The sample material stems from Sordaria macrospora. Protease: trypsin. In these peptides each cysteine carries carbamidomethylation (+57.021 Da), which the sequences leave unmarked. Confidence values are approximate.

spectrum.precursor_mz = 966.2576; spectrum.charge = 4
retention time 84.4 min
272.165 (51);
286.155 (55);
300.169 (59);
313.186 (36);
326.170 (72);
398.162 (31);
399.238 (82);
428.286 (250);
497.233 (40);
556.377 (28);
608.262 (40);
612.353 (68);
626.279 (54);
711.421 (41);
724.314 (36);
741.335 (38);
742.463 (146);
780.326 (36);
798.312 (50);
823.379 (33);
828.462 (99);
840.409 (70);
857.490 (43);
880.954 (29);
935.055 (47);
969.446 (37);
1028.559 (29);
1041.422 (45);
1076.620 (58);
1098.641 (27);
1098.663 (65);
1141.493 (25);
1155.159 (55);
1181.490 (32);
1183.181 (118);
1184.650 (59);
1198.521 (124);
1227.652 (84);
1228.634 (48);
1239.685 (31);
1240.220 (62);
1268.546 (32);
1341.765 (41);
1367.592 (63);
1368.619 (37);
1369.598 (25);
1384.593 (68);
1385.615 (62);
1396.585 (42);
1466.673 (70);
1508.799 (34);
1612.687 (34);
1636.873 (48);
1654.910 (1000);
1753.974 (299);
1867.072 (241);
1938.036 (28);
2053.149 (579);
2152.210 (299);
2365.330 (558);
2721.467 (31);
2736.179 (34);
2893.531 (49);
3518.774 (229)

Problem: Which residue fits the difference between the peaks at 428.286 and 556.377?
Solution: They sit 128.091 apart, and that matches lysine (K) (residue mass 128.095).

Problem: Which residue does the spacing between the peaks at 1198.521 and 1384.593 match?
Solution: The interval measures 186.072 and matches tryptophan (W), residue mass 186.079.

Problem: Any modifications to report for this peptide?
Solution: None.

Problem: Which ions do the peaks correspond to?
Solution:
428.286: y4
556.377: y5 +K
742.463: y6 +W
857.490: y7 +D
1098.663: y9 +IK
1341.765: y11 +KD
1654.910: y14 +PTD
1753.974: y15 +V
1867.072: y16 +L
2053.149: y17 +W
2152.210: y18 +V
1076.620: y18++
2365.330: y21 +GGV
1183.181: y21++
1239.685: y22++ +I
2721.467: y24 +GW
2893.531: y26 +GD
3518.774: y32
741.335: b7
840.409: b8 +V
969.446: b9 +E
1141.493: b11 +GD
1198.521: b12 +G
1384.593: b13 +W
326.170: b3-H2O
724.314: b7-NH3
823.379: b8-NH3
1181.490: b12-NH3
1367.592: b13-NH3
286.155: internal-VW
300.169: internal-WI
313.186: internal-GGVV
399.238: internal-VWL
497.233: internal-PEGNV
626.279: internal-PEGNVE

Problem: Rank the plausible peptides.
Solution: LTEPEGNVEGDGWIGGVVWLVPTDKDIKDWKPIAK
Reliability: secure